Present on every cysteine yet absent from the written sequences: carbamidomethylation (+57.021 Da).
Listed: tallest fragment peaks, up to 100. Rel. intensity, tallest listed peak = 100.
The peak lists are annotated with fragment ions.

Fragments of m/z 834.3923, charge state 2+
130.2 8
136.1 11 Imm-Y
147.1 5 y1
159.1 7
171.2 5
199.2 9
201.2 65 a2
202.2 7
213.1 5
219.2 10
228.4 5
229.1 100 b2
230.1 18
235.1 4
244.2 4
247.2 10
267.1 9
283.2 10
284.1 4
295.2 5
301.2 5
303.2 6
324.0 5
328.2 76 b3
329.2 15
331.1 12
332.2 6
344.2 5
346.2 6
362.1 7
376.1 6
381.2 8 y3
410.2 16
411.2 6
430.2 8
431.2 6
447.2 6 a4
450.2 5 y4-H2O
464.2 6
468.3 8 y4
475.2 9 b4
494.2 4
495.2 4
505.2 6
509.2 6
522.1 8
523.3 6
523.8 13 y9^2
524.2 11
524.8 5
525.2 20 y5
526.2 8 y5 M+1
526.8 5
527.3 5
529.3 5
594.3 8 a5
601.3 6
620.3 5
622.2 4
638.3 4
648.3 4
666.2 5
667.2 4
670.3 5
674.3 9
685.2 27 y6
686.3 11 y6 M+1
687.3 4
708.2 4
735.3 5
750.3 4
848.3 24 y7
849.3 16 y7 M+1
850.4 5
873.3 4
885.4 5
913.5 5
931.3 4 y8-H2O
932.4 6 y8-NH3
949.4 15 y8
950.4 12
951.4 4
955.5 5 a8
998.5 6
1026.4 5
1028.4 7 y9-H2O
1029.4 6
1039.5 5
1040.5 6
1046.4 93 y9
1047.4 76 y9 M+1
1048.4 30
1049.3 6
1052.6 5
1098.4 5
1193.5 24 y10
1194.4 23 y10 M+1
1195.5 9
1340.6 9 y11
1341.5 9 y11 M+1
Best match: DLVFFPTYCGSSFK (very high)
Explained intensity: 59%
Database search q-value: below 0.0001
Source protein: Elongation factor G 2 (fusA2, Q10W80)
Organism: Trichodesmium erythraeum
Observed mass: 1666.770 Da
Order not fixed by the main ion series: D1-L2, S12-F13

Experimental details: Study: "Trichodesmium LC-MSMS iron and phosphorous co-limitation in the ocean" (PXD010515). Taxon: Trichodesmium erythraeum IMS101. Sample conditions: strain: IMS101. Peptides were produced with trypsin as the protease. MS used: Orbitrap Fusion. Fragments were measured at unit resolution, so match them within 0.5 m/z.